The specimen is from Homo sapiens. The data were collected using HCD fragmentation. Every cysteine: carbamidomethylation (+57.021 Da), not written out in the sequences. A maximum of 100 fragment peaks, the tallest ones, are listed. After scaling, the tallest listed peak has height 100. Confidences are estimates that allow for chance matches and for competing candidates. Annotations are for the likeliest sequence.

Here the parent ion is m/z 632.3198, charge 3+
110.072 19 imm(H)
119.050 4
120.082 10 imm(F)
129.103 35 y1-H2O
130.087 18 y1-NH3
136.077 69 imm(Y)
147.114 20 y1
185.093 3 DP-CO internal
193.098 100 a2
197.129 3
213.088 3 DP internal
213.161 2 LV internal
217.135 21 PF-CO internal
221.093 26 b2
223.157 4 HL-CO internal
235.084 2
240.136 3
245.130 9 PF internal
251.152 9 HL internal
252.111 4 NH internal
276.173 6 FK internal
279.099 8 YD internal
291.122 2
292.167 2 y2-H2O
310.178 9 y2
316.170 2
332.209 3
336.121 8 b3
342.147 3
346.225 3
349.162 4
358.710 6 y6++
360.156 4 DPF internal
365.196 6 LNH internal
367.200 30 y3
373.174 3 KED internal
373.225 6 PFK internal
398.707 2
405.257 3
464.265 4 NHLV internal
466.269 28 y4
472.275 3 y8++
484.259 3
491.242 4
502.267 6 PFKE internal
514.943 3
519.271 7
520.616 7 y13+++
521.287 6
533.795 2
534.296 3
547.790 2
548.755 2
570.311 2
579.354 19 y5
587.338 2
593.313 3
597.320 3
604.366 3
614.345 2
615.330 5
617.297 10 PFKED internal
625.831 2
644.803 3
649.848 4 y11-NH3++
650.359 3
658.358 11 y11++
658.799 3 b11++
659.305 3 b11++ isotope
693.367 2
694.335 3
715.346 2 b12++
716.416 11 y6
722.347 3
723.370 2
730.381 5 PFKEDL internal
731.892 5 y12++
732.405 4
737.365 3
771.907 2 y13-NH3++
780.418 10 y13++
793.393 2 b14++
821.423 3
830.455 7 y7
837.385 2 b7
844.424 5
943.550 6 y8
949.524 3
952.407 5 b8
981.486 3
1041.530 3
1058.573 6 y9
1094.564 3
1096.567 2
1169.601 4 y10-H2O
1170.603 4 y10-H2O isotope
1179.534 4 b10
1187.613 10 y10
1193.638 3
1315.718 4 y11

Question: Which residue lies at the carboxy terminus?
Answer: Lysine, K.

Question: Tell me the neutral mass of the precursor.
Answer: The value is 1893.938 Da, the product of (m/z − 1.00728) and 3.

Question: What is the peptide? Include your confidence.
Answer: {"GYDPFKEDLNHLVGYK": "almost certain, 99%"}